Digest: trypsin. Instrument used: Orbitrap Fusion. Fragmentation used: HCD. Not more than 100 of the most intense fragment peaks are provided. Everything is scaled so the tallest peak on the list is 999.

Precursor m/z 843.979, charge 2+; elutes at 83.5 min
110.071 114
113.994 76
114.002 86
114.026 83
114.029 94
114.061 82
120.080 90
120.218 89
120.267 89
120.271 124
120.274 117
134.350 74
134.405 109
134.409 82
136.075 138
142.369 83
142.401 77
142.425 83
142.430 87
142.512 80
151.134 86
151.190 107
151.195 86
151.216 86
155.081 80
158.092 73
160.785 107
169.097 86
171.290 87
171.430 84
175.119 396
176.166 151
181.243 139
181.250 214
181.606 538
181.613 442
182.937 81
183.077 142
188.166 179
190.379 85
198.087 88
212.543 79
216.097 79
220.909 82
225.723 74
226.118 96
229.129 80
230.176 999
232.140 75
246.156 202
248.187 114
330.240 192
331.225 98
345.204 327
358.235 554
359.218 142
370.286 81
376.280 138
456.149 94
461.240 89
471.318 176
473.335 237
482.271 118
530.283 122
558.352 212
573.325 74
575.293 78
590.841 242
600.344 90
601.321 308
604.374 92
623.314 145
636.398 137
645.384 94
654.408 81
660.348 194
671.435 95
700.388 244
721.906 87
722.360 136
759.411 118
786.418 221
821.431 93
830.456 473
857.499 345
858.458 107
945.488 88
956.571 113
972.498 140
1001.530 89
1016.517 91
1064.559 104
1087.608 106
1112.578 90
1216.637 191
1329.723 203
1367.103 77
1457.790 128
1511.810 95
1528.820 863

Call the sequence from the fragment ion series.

The 2+ precursor at m/z 843.979 corresponds to a neutral mass of 1685.943 Da.

y ions in order from the C-terminus, measured from water plus a proton (19.018):
y1 175.119: +156.101 = R
y 600.344: +425.225 = unidentified residues
y 830.456: +230.112 = a gap consistent with M + V
y 945.488: +115.032 = D
y 1016.517: +71.029 = A
y 1216.637: +200.120 = a gap consistent with L/I + S, or T + V
y 1329.723: +113.086 = L/I
What is left from the last y ion to MH+: 357.23 = Q with the terminal +229.16

Reading from the N-terminal end, the b series starts at a proton (1.007):
b1 358.235: +357.228 = Q with the terminal +229.16
b2 471.318: +113.083 = L/I
b3 558.352: +87.034 = S
b4 671.435: +113.083 = L/I
b 857.499: +186.064 = a gap consistent with W, or A + D, or E + G
b 956.571: +99.072 = V
b 1087.608: +131.037 = M

Reading, N- to C-terminus: [TMT6plex]-QLSLADVM[425.225]R (unresolved stretches are given as masses). Leu and Ile weigh the same, so both are written L.

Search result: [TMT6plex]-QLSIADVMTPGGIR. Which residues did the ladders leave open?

Gap 425.225 -> TPGGI (425.227)
Calculated mass 1685.934 Da; observed 1685.943 Da.

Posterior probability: 0.99
Fragment ions: 175.119 y1+ +R, 600.344 y6+, 830.456 y8+ +VM, 945.488 y9+ +D, 1016.517 y10+ +A, 1216.637 y12+ +SI, 1329.723 y13+ +L, 358.235 b1+ +[TMT6plex]-Q, 471.318 b2+ +L, 558.352 b3+ +S, 671.435 b4+ +I, 857.499 b6+ +AD, 956.571 b7+ +V, 1087.608 b8+ +M, 158.092 y1-NH3+, 482.271 y5-NH3+, 1112.578 y11-NH3+, 654.408 b4-NH3+, 330.240 a1+